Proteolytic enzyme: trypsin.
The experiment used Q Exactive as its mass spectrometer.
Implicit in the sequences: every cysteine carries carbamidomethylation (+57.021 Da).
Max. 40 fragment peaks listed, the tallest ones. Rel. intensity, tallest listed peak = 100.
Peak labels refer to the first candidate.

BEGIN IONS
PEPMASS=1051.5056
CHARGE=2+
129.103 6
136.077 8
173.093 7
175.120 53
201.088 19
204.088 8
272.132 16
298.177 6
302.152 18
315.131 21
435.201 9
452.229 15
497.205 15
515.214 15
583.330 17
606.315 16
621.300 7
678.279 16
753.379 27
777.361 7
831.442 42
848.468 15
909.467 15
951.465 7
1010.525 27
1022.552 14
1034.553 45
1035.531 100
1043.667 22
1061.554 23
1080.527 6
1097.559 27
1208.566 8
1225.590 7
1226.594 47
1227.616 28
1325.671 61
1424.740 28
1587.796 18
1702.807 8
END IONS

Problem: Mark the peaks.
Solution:
| m/z | ion |
|---|---|
| 606.315 | y5 |
| 753.379 | y6 +F |
| 909.467 | y8 +GV |
| 1010.525 | y9 +T |
| 1097.559 | y10 +S |
| 1226.594 | y11 +E |
| 1325.671 | y12 +V |
| 1424.740 | y13 +V |
| 1587.796 | y14 +Y |
| 1702.807 | y15 +D |
| 951.465 | y18²⁺ +AGA |
| 201.088 | b2 +AE |
| 515.214 | b6 |
| 678.279 | b7 +Y |
| 129.103 | y1-H2O |
| 1080.527 | y10-NH3 |
| 497.205 | b6-H2O |
| 173.093 | a2 |
| 315.131 | AGAD internal |
| 136.077 | imm. Y |

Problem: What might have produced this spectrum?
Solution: AEAGADYVVESTGVFTDKDK (99%)